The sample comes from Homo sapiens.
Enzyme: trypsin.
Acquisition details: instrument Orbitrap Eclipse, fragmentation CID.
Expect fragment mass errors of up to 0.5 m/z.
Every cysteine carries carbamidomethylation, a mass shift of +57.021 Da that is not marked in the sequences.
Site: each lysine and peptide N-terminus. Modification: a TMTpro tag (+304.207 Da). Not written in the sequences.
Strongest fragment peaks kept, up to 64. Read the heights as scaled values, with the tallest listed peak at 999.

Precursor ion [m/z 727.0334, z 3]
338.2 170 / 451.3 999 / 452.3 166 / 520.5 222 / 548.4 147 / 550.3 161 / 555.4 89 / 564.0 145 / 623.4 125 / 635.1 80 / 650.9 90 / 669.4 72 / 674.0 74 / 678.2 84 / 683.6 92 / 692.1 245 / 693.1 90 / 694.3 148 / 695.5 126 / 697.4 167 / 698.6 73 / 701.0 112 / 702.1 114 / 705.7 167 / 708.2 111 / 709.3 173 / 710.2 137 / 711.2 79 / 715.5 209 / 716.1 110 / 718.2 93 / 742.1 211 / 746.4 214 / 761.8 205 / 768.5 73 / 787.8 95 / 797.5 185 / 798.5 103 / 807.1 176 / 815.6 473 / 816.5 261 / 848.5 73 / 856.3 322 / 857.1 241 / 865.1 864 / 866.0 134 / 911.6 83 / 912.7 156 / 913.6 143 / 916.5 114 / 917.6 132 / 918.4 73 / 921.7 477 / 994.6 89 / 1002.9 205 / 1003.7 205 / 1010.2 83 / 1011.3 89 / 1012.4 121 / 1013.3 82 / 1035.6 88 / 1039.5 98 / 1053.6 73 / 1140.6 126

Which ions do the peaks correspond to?
  338.2 y2
  451.3 y3
  452.3 y3 M+1
  550.3 y4
  564.0 b7++
  635.1 y10++
  669.4 b3
  692.1 y11++
  697.4 y5
  698.6 y5 M+1
  742.1 b10++
  797.5 b4
  798.5 b4 M+1
  815.6 b11++
  856.3 y14++
  865.1 b12++
  911.6 b5
  921.7 b13++
  1039.5 b6
  1053.6 y8
  1140.6 y9

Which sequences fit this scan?
YNSQNQSNNQFVLYR [99%]

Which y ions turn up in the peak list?
y2, y3, y4, y5, y8, y9, y10, y11 and y14.

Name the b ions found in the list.
b3, b4, b5, b6, b7, b10, b11, b12 and b13.

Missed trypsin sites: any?
Zero missed sites.

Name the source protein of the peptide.
Kininogen-1 (KNG1, P01042), residues 44 to 58.